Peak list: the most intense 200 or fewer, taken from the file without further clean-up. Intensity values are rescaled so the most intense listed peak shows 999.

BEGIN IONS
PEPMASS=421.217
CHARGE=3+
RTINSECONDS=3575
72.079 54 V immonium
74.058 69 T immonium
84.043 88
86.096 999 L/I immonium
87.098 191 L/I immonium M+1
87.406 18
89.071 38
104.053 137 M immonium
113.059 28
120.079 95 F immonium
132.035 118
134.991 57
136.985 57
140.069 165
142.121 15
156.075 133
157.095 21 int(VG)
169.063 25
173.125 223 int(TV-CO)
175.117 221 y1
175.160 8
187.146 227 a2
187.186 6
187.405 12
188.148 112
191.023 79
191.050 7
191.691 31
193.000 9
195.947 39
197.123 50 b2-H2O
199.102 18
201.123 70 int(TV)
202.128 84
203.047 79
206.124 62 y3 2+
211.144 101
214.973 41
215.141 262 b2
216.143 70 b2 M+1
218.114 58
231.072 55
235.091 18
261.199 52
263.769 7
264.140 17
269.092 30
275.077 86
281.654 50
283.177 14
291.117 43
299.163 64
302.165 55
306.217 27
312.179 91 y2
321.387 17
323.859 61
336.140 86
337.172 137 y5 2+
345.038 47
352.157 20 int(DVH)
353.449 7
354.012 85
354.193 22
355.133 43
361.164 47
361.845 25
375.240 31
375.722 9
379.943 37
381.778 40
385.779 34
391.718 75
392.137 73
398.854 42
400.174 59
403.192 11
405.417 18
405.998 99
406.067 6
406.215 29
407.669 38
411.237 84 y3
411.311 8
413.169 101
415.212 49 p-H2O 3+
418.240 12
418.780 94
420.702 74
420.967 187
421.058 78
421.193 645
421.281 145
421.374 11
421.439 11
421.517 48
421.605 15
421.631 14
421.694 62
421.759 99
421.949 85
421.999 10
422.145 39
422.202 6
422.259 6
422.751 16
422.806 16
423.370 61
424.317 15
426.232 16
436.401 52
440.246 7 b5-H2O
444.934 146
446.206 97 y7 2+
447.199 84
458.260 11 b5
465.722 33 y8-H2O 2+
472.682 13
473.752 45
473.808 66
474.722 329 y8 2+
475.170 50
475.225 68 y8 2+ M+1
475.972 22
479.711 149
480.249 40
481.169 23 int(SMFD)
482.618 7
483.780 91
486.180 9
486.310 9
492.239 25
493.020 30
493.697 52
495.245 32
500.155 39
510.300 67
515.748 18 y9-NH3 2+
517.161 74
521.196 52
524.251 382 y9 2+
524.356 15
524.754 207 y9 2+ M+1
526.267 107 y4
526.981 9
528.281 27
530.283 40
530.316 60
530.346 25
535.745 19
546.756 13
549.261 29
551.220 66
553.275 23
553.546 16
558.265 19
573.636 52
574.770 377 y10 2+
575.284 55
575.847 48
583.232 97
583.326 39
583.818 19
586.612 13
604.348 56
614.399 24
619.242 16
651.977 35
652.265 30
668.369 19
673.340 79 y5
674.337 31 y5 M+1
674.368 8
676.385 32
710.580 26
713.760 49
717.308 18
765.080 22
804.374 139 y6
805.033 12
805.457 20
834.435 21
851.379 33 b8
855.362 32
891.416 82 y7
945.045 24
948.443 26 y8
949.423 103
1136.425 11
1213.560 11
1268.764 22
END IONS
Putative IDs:
1) ITVGSMFDVHR (very strong, 99%)
Mods: none
Elemental formula: C55H88N16O16S
Theoretical neutral mass: 1260.6285 Da
Share of listed intensity explained: 42%
Backbone bonds with an ion: 10 of 10
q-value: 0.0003
Neutral mass: 1260.629 Da
Residues the ladder does not order: none

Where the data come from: The sample under study is from Morus alba. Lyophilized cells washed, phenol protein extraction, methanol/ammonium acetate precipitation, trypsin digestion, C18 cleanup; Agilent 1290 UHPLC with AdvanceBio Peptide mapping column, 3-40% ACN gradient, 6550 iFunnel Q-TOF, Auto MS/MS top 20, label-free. Recorded for this sample: material: suspension culture cells; extract: total protein, phenol extraction, tryptic digest. Proteins were proteolysed with trypsin. MS2 spectra: CID, acquired on 6550 iFunnel Q-TOF LC/MS.